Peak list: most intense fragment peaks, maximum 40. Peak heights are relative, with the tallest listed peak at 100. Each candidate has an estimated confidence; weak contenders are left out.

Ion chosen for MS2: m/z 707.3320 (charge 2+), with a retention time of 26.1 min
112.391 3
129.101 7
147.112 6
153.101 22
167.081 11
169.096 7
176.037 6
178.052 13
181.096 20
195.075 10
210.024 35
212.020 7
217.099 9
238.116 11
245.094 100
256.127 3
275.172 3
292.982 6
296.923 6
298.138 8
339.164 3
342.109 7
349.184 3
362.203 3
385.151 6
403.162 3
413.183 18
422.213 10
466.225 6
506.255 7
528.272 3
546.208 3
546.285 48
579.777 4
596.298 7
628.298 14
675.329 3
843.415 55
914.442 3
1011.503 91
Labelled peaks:
y1 +K 147.112
y2 +Q 275.172
y3 +S 362.203
y5 +PS 546.285
y6 +E 675.329
y8 +PA 843.415
y8++ 422.213
y9 +A 914.442
y10 +P 1011.503
y10++ 506.255
y11++ +M[+15.9949] 579.777
y12++ +P 628.298
b3 +ASP 256.127
b4 +M[+15.9949] 403.162
y1-H2O 129.101
y5-H2O 528.272
y12-CH4SO++ 596.298
b3-H2O 238.116
b4-CH4SO 339.164
b4-H2O 385.151
int. PA 169.096
int. PM[+15.9949]-CO 217.099
int. PM[+15.9949] 245.094
int. PAE 298.138
int. PM[+15.9949]PA 413.183
int. PAPAE 466.225
Proposed sequence: ASPM[+15.9949]PAPAEPSSQK - 99%
Modified residues: oxidation on M4
Elemental formula: C59H96N16O22S
Error: -7.9 ppm
Share of listed intensity explained: 74%
Cleavages seen: 10 of 13
Measured neutral mass: 1412.649 Da
Order not shown by the fragments: A1-S2, P7-A8, P10-S11

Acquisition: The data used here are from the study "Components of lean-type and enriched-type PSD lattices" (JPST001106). Conditions of this sample: organism: Rattus norvegicus. Proteolytic enzyme: trypsin. Acquisition: HCD on Q Exactive.